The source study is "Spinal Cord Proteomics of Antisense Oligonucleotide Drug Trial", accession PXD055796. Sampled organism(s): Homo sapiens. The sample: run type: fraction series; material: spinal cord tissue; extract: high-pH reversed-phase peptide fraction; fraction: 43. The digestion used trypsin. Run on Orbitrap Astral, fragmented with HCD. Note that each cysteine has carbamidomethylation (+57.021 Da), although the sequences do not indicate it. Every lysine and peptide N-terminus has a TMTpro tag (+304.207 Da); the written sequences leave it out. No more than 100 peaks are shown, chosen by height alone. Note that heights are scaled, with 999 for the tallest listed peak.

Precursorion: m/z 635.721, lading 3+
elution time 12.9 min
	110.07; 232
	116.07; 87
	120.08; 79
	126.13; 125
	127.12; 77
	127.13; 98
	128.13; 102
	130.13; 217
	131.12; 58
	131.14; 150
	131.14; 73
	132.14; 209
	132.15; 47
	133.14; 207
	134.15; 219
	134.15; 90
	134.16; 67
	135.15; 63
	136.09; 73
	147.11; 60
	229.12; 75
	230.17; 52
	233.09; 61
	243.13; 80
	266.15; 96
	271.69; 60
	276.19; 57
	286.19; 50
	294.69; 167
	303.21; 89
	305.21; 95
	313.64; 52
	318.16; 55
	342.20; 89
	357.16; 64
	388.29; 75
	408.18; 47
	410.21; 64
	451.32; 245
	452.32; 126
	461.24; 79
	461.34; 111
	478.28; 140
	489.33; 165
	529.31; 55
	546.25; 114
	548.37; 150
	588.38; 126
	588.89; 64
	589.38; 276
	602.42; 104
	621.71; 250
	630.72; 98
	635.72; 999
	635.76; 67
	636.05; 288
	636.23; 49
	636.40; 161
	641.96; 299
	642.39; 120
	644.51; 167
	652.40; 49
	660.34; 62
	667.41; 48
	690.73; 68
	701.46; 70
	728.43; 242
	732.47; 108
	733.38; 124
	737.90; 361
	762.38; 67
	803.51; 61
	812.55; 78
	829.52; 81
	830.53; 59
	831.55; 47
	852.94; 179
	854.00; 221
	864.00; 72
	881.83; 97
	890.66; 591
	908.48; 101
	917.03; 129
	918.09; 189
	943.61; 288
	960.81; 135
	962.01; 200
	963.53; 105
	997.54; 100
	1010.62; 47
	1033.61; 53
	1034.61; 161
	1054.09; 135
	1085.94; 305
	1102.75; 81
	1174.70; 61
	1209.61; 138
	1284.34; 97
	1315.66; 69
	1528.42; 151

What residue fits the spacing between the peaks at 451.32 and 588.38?
Measured gap 137.06 versus residue mass 137.06: a match to histidine (H).

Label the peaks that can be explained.
y1 +K (451.32), y2 +H (588.38), y2^2 (294.69), y3 +L (701.46), y7 (1174.70), b2 +AL (489.33), b3 +L (602.42), b6 +EVI (943.61), y6-18^2 (529.31), a2 (461.34), parent^3 (635.72), H immonium (110.07), cleaved tag (305.21), reporter (126.13), reporter (127.12), reporter (127.13), reporter (128.13), reporter (130.13), reporter (131.14), reporter (131.14), reporter (132.14), reporter (132.15), reporter (133.14), reporter (134.15), reporter (134.15), reporter (134.16), reporter (135.15), y1 M+1 (452.32), parent^3 M+1 (636.05)

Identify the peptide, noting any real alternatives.
1. ALLEVICTLHK | 99%

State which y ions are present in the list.
y1, y2, y3 and y7.